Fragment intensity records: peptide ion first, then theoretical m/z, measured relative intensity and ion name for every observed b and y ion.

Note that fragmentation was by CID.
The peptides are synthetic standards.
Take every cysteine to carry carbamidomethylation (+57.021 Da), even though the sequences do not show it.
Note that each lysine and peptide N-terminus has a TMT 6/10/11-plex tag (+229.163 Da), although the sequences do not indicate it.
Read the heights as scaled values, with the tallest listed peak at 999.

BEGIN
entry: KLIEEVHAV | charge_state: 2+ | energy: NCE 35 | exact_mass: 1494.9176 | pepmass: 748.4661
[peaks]
  326.182 = 60 [y3]
  425.251 = 20 [y4]
  471.823 = 20 [b4²⁺]
  536.344 = 100 [b5²⁺]
  554.293 = 10 [y5]
  585.879 = 220 [b6²⁺]
  587.428 = 30 [b1]
  654.408 = 999 [b7²⁺]
  683.336 = 10 [y6]
  689.927 = 819 [b8²⁺]
  700.512 = 30 [b2]
  813.596 = 30 [b3]
  942.639 = 50 [b4]
  1071.681 = 110 [b5]
  1170.750 = 220 [b6]
END

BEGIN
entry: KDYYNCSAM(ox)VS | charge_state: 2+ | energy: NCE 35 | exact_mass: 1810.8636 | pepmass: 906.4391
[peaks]
  352.154 = 30 [y3]
  571.816 = 50 [b5²⁺]
  587.428 = 50 [b1]
  651.831 = 60 [b6²⁺]
  695.347 = 130 [b7²⁺]
  702.455 = 270 [b2]
  730.866 = 430 [b8²⁺]
  784.296 = 10 [y7]
  804.384 = 999 [b9²⁺]
  853.918 = 989 [b10²⁺]
  865.518 = 260 [b3]
  1028.582 = 70 [b4]
  1110.423 = 30 [y9]
  1142.625 = 80 [b5]
  1302.655 = 20 [b6]
  1389.687 = 30 [b7]
  1460.724 = 60 [b8]
END

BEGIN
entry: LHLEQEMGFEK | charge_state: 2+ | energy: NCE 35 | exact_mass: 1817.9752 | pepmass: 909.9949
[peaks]
  343.254 = 572 [b1]
  376.276 = 645 [y1]
  425.753 = 10 [b5²⁺]
  480.313 = 749 [b2]
  490.274 = 31 [b6²⁺]
  505.318 = 354 [y2]
  549.279 = 31 [y7²⁺]
  593.397 = 583 [b3]
  652.387 = 250 [y3]
  657.839 = 73 [b9²⁺]
  670.342 = 31 [y9²⁺]
  709.408 = 999 [y4]
  722.440 = 791 [b4]
  840.449 = 666 [y5]
  850.498 = 468 [b5]
  969.491 = 343 [y6]
  979.541 = 614 [b6]
  1097.550 = 406 [y7]
  1110.582 = 219 [b7]
  1167.603 = 104 [b8]
  1226.592 = 427 [y8]
  1314.671 = 94 [b9]
  1339.677 = 166 [y9]
  1443.714 = 166 [b10]
  1476.735 = 198 [y10]
END

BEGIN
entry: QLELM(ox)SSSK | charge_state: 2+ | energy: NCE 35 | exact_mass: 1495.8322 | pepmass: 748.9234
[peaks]
  358.229 = 679 [b1]
  376.276 = 370 [y1]
  449.249 = 20 [y6²⁺]
  463.308 = 320 [y2]
  471.313 = 430 [b2]
  513.771 = 10 [y7²⁺]
  550.340 = 280 [y3]
  570.313 = 20 [y8²⁺]
  600.355 = 999 [b3]
  637.372 = 599 [y4]
  713.440 = 629 [b4]
  784.407 = 230 [y5]
  860.475 = 200 [b5]
  897.491 = 400 [y6]
  947.507 = 100 [b6]
  1026.534 = 280 [y7]
  1034.539 = 100 [b7]
  1121.571 = 120 [b8]
  1139.618 = 370 [y8]
END

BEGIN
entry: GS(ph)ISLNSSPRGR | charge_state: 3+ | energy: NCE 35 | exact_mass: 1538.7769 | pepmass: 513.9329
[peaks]
  287.192 = 20 [b1]
  330.183 = 20 [y6²⁺]
  387.204 = 40 [y7²⁺]
  443.746 = 40 [y8²⁺]
  454.190 = 30 [b2]
  485.294 = 30 [y4]
  487.262 = 999 [y9²⁺]
  543.804 = 240 [y10²⁺]
  654.306 = 20 [b4]
  659.358 = 10 [y6]
  683.340 = 20 [b11²⁺]
END

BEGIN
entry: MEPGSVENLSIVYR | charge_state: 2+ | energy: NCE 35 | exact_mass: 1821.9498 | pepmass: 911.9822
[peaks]
  338.182 = 10 [y2]
  361.211 = 150 [b1]
  437.251 = 20 [y3]
  490.253 = 539 [b2]
  550.335 = 20 [y4]
  587.306 = 20 [b3]
  637.367 = 60 [y5]
  644.328 = 70 [b4]
  667.359 = 10 [y12²⁺]
  731.360 = 70 [b5]
  750.451 = 40 [y6]
  830.428 = 80 [b6]
  864.494 = 160 [y7]
  959.471 = 120 [b7]
  993.536 = 90 [y8]
  1073.513 = 50 [b8]
  1092.605 = 50 [y9]
  1179.637 = 50 [y10]
  1186.598 = 50 [b9]
  1236.658 = 50 [y11]
  1273.630 = 40 [b10]
  1333.711 = 999 [y12]
  1386.714 = 50 [b11]
  1462.754 = 150 [y13]
  1485.782 = 60 [b12]
  1648.845 = 60 [b13]
END

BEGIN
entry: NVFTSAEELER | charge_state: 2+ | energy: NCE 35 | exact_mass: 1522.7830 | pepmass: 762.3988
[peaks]
  304.162 = 40 [y2]
  344.213 = 779 [b1]
  417.204 = 679 [y7²⁺]
  417.246 = 569 [y3]
  443.282 = 749 [b2]
  546.288 = 649 [y4]
  590.350 = 579 [b3]
  675.331 = 120 [y5]
  691.398 = 380 [b4]
  746.368 = 140 [y6]
  778.430 = 250 [b5]
  833.400 = 330 [y7]
  849.467 = 310 [b6]
  934.448 = 519 [y8]
  978.509 = 739 [b7]
  1081.516 = 999 [y9]
  1107.552 = 799 [b8]
  1180.584 = 410 [y10]
  1220.636 = 230 [b9]
  1349.679 = 539 [b10]
END

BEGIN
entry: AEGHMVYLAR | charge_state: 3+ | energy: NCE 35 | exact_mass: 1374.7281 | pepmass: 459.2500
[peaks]
  175.119 = 40 [y1]
  246.156 = 30 [y2]
  301.207 = 10 [b1]
  312.669 = 999 [b4²⁺]
  359.240 = 100 [y3]
  376.710 = 40 [y6²⁺]
  378.189 = 669 [b5²⁺]
  427.723 = 250 [b6²⁺]
  430.250 = 230 [b2]
  445.239 = 30 [y7²⁺]
  473.750 = 220 [y8²⁺]
  487.271 = 220 [b3]
  509.255 = 70 [b7²⁺]
  522.303 = 679 [y4]
  565.797 = 40 [b8²⁺]
  601.315 = 30 [b9²⁺]
  621.372 = 609 [y5]
  624.330 = 390 [b4]
  752.412 = 290 [y6]
  755.371 = 20 [b5]
END

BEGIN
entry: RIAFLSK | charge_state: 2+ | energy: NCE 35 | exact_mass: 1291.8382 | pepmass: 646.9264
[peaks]
  359.234 = 30 [b4²⁺]
  376.276 = 430 [y1]
  386.271 = 549 [b1]
  397.752 = 10 [y5²⁺]
  454.294 = 30 [y6²⁺]
  459.292 = 40 [b6²⁺]
  463.308 = 410 [y2]
  499.355 = 110 [b2]
  570.393 = 230 [b3]
  576.392 = 300 [y3]
  717.461 = 180 [b4]
  723.460 = 240 [y4]
  794.497 = 440 [y5]
  830.545 = 190 [b5]
  907.581 = 999 [y6]
  917.577 = 190 [b6]
END

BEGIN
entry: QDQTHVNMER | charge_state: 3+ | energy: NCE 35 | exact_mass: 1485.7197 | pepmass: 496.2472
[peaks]
  175.119 = 130 [y1]
  358.229 = 87 [b1]
  393.190 = 434 [y6²⁺]
  420.214 = 739 [b5²⁺]
  435.202 = 174 [y3]
  443.714 = 87 [y7²⁺]
  469.748 = 348 [b6²⁺]
  473.256 = 739 [b2]
  507.743 = 87 [y8²⁺]
  526.770 = 261 [b7²⁺]
  549.245 = 912 [y4]
  592.290 = 87 [b8²⁺]
  601.314 = 261 [b3]
  648.313 = 999 [y5]
  656.811 = 261 [b9²⁺]
  702.362 = 521 [b4]
  785.372 = 217 [y6]
  839.421 = 43 [b5]
END

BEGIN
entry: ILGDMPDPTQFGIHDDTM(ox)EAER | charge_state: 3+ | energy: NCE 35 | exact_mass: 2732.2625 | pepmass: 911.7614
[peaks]
  343.254 = 40 [b1]
  375.199 = 30 [y3]
  376.666 = 60 [y6²⁺]
  456.338 = 40 [b2]
  491.693 = 10 [y8²⁺]
  504.241 = 20 [y4]
  513.360 = 20 [b3]
  560.222 = 110 [y9²⁺]
  616.764 = 20 [y10²⁺]
  628.387 = 320 [b4]
  645.275 = 40 [y11²⁺]
  651.277 = 20 [y5]
  718.809 = 100 [y12²⁺]
  752.324 = 90 [y6]
  759.427 = 220 [b5]
  782.838 = 40 [y13²⁺]
  833.362 = 30 [y14²⁺]
  856.480 = 30 [b6]
  867.351 = 100 [y7]
  876.453 = 80 [b14²⁺]
  881.889 = 480 [y15²⁺]
  933.966 = 70 [b15²⁺]
  939.402 = 20 [y16²⁺]
  971.507 = 999 [b7]
  982.378 = 150 [y8]
  987.929 = 40 [y17²⁺]
  991.480 = 110 [b16²⁺]
  1042.004 = 20 [b17²⁺]
  1053.449 = 210 [y18²⁺]
  1068.560 = 20 [b8]
  1110.962 = 10 [y19²⁺]
  1115.521 = 20 [b18²⁺]
  1119.437 = 220 [y9]
  1139.473 = 40 [y20²⁺]
  1169.607 = 60 [b9]
  1180.043 = 40 [b19²⁺]
  1196.015 = 60 [y21²⁺]
  1215.561 = 20 [b20²⁺]
  1232.521 = 30 [y10]
  1280.083 = 50 [b21²⁺]
  1289.543 = 140 [y11]
  1297.666 = 50 [b10]
  1436.611 = 60 [y12]
  1444.734 = 30 [b11]
  1501.756 = 30 [b12]
  1614.840 = 60 [b13]
  1665.717 = 20 [y14]
END

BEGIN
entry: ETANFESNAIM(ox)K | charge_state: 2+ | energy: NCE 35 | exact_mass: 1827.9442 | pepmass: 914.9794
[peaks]
  359.213 = 394 [b1]
  376.276 = 473 [y1]
  460.260 = 473 [b2]
  523.311 = 342 [y2]
  531.298 = 394 [b3]
  636.395 = 210 [y3]
  645.341 = 710 [b4]
  707.432 = 210 [y4]
  792.409 = 762 [b5]
  821.475 = 184 [y5]
  908.507 = 210 [y6]
  921.452 = 605 [b6]
  1008.484 = 237 [b7]
  1037.550 = 421 [y7]
  1122.526 = 394 [b8]
  1184.618 = 315 [y8]
  1193.564 = 631 [b9]
  1298.661 = 315 [y9]
  1306.648 = 999 [b10]
  1369.698 = 210 [y10]
  1453.683 = 237 [b11]
  1470.746 = 368 [y11]
END

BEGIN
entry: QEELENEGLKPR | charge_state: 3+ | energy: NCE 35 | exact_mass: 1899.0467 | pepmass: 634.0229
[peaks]
  272.172 = 135 [y2]
  315.218 = 27 [y3²⁺]
  358.229 = 122 [b1]
  371.760 = 27 [y4²⁺]
  400.271 = 999 [y5²⁺]
  464.793 = 67 [y6²⁺]
  487.271 = 175 [b2]
  521.814 = 635 [y7²⁺]
  586.335 = 67 [y8²⁺]
  616.314 = 351 [b3]
  629.430 = 27 [y3]
  642.877 = 216 [y9²⁺]
  707.399 = 270 [y10²⁺]
  729.398 = 216 [b4]
  742.514 = 27 [y4]
  771.920 = 216 [y11²⁺]
  799.535 = 135 [y5]
  814.948 = 472 [b10²⁺]
  858.441 = 446 [b5]
  863.475 = 257 [b11²⁺]
  928.578 = 27 [y6]
  972.484 = 67 [b6]
  1042.621 = 40 [y7]
  1101.526 = 230 [b7]
  1158.548 = 54 [b8]
  1171.663 = 27 [y8]
  1271.632 = 27 [b9]
END